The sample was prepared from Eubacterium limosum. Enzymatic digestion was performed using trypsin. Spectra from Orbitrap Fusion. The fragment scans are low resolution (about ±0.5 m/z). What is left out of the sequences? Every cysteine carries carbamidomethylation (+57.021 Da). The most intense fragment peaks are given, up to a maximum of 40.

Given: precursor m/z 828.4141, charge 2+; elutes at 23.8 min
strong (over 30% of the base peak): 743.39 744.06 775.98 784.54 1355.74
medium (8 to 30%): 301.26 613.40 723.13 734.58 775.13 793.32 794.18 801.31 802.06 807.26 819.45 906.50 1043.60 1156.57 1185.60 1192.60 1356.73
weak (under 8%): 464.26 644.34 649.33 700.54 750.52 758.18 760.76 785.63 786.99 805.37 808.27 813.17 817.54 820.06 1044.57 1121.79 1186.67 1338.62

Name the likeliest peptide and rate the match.
GIPTMIHEQNAYPGK (confidence 99%)

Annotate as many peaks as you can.
301.26 y3
464.26 y4
613.40 b6
644.34 y11^2
649.33 y6
734.58 y13-H2O^2
743.39 y13^2
750.52 b7
819.45 prec-H2O^2
906.50 y8
1043.60 y9
1044.57 y9 iso1
1121.79 b10
1156.57 y10
1192.60 b11
1338.62 b12-NH3
1355.74 b12
1356.73 b12 iso1

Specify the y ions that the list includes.
y3, y4, y6, y8, y9, y10, y11 and y13.